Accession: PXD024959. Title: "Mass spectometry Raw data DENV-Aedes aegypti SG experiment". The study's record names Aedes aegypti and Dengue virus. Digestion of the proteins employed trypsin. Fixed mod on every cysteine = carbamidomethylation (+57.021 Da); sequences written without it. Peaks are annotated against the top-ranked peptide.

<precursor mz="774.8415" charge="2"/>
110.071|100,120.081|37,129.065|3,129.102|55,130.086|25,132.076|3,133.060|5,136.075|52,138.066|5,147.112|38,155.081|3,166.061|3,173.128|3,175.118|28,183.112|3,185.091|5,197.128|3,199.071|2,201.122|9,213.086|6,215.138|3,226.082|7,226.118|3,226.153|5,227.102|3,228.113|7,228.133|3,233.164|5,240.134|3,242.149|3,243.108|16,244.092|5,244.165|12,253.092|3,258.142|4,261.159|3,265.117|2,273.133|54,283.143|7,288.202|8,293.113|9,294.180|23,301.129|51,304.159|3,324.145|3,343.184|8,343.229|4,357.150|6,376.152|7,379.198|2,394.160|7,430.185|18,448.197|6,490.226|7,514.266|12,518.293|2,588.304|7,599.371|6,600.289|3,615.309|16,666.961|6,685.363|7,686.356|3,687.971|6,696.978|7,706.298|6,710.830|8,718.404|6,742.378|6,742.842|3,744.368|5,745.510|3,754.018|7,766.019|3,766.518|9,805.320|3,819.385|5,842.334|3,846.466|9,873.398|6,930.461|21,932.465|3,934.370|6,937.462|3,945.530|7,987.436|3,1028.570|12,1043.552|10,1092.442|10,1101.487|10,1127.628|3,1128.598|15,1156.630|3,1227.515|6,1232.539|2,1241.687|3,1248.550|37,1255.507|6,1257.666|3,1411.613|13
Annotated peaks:
* 147.112 = y1
* 294.180 = y2
* 514.266 = y4
* 615.309 = y5
* 744.368 = y6
* 873.398 = y7
* 987.436 = y8
* 1101.487 = y9
* 1248.550 = y10
* 1411.613 = y11
* 706.298 = y11^2
* 301.129 = b2
* 448.197 = b3
* 805.320 = b6
* 934.370 = b7
* 1092.442 = b9
* 1255.507 = b10
* 129.102 = y1-H2O
* 130.086 = y1-NH3
* 430.185 = b3-H2O
* 394.160 = b6-H2O^2
* 273.133 = a2
* 226.082 = int(NE-H2O)
* 244.092 = int(NE)
* 110.071 = imm. H
* 120.081 = imm. F
* 136.075 = imm. Y
Candidates, best first:
* HYFNNEETGYFK | 0.99
Elemental formula: C72H93N17O22
Calculated monoisotopic mass: 1547.6681 Da
Error: +0.2 ppm
Intensity explained: 59%
Backbone bonds with an ion: 11 of 11